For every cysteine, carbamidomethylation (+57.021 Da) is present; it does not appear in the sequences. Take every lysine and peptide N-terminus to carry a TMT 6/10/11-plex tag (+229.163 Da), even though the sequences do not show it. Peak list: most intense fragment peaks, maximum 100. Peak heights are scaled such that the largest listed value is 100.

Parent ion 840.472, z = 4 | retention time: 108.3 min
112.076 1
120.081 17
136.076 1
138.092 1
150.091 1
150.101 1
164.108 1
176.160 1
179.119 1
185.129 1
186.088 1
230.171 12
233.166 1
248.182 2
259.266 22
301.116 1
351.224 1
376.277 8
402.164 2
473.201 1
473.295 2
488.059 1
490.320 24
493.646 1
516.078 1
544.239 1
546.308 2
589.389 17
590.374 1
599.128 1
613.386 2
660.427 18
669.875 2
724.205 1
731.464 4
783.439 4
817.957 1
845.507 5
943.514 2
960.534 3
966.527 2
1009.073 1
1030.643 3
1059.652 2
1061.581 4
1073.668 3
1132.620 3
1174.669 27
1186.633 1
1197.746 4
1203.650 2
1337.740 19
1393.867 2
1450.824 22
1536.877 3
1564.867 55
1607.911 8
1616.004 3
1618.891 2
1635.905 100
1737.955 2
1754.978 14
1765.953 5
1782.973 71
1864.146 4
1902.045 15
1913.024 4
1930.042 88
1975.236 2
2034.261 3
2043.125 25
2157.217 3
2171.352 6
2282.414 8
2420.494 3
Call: TIEKEDYLNAFFIIAATDNAAVNK
Assignment confidence: firm, 99%
Could also be: none in contention
Modifications: only the fixed ones; Monoisotopic mass: 3357.8429 Da; Intensity explained: 85%; Residues the ladder does not order: T1-E5
Assigned peaks:
120.081	Imm-F
136.076	Imm-Y
185.129	internal-IA
186.088	internal-NA
230.171	cleaved tag
301.116	internal-DNA
376.277	y1
402.164	internal-ATDN
473.295	y2-17
490.320	y2
589.389	y3
660.427	y4
731.464	y5
845.507	y6
943.514	y7-17
960.534	y7
1059.652	b5
1061.581	y8
1132.620	y9
1174.669	b6
1186.633	y10-17
1203.650	y10
1337.740	b7
1450.824	b8
1536.877	a9
1564.867	b9
1607.911	a10
1618.891	b10-17
1635.905	b10
1754.978	a11
1765.953	b11-17
1782.973	b11
1902.045	a12
1913.024	b12-17
1930.042	b12
2043.125	b13

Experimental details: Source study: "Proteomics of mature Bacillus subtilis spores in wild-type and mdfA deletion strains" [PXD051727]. Taxon: Bacillus subtilis PY79. Conditions of this sample: strain: PY79; material: mature spores; extract: high pH reversed-phase peptide fraction; fraction: 7. Cleaved with trypsin. The mass spectrometer was Orbitrap Fusion.